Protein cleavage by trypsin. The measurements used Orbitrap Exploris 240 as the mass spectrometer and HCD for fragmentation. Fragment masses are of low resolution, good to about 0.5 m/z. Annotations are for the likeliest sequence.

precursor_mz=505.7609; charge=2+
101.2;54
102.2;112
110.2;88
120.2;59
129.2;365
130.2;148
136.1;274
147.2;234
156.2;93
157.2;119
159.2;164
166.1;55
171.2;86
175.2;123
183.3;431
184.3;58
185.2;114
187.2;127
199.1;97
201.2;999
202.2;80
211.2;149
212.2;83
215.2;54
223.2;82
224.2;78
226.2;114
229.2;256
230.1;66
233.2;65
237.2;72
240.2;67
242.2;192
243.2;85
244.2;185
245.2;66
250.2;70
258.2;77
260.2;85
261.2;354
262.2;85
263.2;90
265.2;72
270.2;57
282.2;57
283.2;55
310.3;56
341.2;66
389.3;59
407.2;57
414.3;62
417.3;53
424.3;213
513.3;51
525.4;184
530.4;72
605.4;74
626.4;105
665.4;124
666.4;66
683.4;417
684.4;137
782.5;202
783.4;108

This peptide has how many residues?
9 amino acid residues.

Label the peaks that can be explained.
a1 (102.2), y1-H2O (129.2), imm. Y (136.1), y1 (147.2), a2 (201.2), b2-H2O (211.2), b2 (229.2), y2-NH3 (244.2), y2 (261.2), y4^2 (263.2), b3-H2O (310.3), y3-NH3 (407.2), y3 (424.3), y4 (525.4), y5 (626.4), y6-H2O (665.4), y6 (683.4), y6 M+1 (684.4), y7 (782.5), y7 M+1 (783.4)

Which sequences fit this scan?
1. EVVGTTYNK: 99%

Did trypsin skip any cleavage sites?
None.

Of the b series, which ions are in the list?
b2.

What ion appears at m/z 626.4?
The annotation at m/z 626.4 is y5, which stands for the last 5 residues (TTYNK), charge 1+.